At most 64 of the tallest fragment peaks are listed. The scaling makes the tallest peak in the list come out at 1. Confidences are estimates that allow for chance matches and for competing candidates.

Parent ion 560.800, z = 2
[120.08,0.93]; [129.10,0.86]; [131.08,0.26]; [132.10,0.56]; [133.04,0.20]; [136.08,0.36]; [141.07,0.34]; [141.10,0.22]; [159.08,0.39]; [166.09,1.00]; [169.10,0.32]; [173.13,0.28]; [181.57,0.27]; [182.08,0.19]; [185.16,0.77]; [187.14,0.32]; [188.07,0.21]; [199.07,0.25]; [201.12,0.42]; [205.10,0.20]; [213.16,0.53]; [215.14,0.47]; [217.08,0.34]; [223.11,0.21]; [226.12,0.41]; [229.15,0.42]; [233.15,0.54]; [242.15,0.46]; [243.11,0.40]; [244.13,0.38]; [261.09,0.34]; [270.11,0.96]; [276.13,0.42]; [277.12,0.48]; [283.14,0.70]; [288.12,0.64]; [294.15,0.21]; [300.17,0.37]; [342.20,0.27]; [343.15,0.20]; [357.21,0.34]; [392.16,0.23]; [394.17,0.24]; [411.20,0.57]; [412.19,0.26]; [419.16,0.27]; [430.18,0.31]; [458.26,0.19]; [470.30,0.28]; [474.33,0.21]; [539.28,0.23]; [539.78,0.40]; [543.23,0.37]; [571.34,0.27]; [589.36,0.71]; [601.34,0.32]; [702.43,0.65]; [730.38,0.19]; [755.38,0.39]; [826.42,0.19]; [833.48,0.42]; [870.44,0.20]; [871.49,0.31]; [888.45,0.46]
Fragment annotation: 132.10: y1 +L; 233.15: y2 +T; 474.33: y4 +KL; 589.36: y5 +D; 702.43: y6 +I; 833.48: y7 +M; 159.08: b2 +AS; 288.12: b3 +E; 419.16: b4 +M; 888.45: b8; 215.14: y2-H2O; 571.34: y5-H2O; 141.07: b2-H2O; 270.11: b3-H2O; 870.44: b8-H2O; 131.08: a2; 357.21: internal IDK; 458.26: internal DKLT; 470.30: internal IDKL
Top candidate: ASEMIDKLTL
How sure: near certain, 99%
Chemical formula: C48H85N11O17S
Intensity explained: 33%
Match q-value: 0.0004
Organism: Homo sapiens
Measured neutral mass: 1119.585 Da
Peptide ends: one end was not made by the enzyme
Order taken from the database: A1-S2, K7-L8

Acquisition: Organism of origin: Homo sapiens. Proteins were subjected to digestion with chymotrypsin. Instrument: Orbitrap Eclipse (fragmentation by HCD).